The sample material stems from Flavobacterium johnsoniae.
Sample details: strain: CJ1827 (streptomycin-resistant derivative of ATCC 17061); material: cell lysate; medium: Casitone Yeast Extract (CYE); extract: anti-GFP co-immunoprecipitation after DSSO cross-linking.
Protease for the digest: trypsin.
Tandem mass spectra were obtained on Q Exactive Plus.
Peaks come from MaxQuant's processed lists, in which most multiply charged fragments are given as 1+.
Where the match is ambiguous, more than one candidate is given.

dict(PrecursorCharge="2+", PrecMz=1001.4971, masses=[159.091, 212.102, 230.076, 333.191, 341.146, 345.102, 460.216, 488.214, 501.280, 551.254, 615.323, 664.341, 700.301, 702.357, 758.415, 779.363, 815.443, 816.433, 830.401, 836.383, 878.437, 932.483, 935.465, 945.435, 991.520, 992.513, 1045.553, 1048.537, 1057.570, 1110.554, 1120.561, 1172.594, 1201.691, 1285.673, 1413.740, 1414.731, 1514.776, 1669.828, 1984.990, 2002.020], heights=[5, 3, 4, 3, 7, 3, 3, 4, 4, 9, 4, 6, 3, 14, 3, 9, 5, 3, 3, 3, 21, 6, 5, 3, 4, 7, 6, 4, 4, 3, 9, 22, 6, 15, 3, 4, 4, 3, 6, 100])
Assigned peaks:
333.191,y2
501.280,y4
615.323,y6
702.357,y7
815.443,y8
1057.570,y10
1172.594,y11
1285.673,y12
1413.740,y13
1514.776,y14
341.146,b3
488.214,b4
830.401,b7
945.435,b8
1669.828,b16
700.301,b6-NH3
460.216,a4
212.102,internal GGP
159.091,imm W
1414.731,y13+i
Peptide matches:
1. KN(-nh3)DFTQIDELISGGPAWK (0.50)
Precursor neutral mass: 2000.980 Da